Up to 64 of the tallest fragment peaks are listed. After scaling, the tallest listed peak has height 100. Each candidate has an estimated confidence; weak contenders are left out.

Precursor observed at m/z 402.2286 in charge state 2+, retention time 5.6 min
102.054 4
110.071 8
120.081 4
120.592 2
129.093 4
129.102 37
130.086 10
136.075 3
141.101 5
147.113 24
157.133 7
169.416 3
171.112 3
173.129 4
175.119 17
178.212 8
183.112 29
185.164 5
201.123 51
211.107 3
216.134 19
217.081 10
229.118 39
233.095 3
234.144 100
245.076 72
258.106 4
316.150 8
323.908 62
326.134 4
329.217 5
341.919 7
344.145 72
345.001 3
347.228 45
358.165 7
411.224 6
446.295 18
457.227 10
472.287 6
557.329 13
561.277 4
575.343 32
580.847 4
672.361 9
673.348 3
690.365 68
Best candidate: LDEVISK
Posterior probability: 99%
Monoisotopic mass: 802.4436 Da | Precursor mass error: -1.2 ppm | Intensity explained: 75% | Bonds covered: 6 of 6 | Residues the ladder does not order: none
Fragment ions:
mz,ion
102.054,imm(E)
129.102,y1-H2O
130.086,y1-NH3
147.113,y1
201.123,a2
211.107,b2-H2O
216.134,y2-H2O
217.081,int(DE-CO)
229.118,b2
234.144,y2
245.076,int(DE)
326.134,int(DEV-H2O)
329.217,y3-H2O
344.145,int(DEV)
347.228,y3
446.295,y4
457.227,b4
557.329,y5-H2O
575.343,y5
672.361,y6-H2O
690.365,y6

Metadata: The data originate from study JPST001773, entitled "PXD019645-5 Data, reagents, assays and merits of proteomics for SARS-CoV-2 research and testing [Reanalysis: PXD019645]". The protease here was trypsin. Measured on Orbitrap Fusion Lumos.